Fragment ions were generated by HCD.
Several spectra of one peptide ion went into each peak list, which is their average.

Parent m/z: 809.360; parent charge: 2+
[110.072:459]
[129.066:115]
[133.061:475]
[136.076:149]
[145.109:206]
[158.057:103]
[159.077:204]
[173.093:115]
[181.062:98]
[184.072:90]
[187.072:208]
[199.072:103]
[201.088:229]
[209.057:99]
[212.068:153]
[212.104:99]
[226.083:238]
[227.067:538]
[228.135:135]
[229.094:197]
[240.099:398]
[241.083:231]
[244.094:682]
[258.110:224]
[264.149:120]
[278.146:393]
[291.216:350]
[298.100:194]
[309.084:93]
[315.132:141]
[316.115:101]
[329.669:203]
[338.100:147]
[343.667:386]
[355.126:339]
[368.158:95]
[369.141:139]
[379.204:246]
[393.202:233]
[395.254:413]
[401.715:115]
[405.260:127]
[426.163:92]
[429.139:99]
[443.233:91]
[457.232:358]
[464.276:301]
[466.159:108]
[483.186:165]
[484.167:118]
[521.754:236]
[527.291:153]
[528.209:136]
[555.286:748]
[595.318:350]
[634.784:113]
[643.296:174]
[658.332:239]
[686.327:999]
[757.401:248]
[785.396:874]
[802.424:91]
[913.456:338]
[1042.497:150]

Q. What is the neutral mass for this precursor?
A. A neutral mass of 1616.705 Da follows from (m/z − 1.00728) × 2.

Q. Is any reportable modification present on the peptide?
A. The answer is yes: an iTRAQ 4-plex tag on the N-terminus and carbamidomethylation on C3.

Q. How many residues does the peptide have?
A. It has 12 residues.

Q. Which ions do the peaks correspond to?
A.
* 110.07 = Imm-H
* 133.06 = y1
* 145.11 = cleaved tag
* 159.08 = int. DA-28
* 173.09 = int. AE-28
* 187.07 = int. DA
* 201.09 = int. AE
* 228.14 = int. VQ
* 240.10 = int. QE-18
* 244.09 = y2-18
* 258.11 = int. QE
* 298.10 = int. HC[Carbamidomethyl]
* 315.13 = y3-18
* 316.12 = y3-17
* 395.25 = b2
* 429.14 = int. HC[Carbamidomethyl]M
* 457.23 = b6^2
* 521.75 = b7^2
* 527.29 = a3
* 528.21 = int. HC[Carbamidomethyl]MV
* 555.29 = b3
* 634.78 = b9-17^2
* 643.30 = b9^2
* 658.33 = a4
* 686.33 = b4
* 757.40 = a5
* 785.40 = b5
* 913.46 = b6
* 1042.50 = b7

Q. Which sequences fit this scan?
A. [iTRAQ4plex]-LHC[Carbamidomethyl]MVQEQDAEN, confident, 99%

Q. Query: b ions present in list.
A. b2, b3, b4, b5, b6, b7 and b9.

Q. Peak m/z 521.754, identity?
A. The peak at m/z 521.754 is assigned to b7^2, which represents the first 7 residues (LHCMVQE), charge 2+.

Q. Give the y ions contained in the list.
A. y1.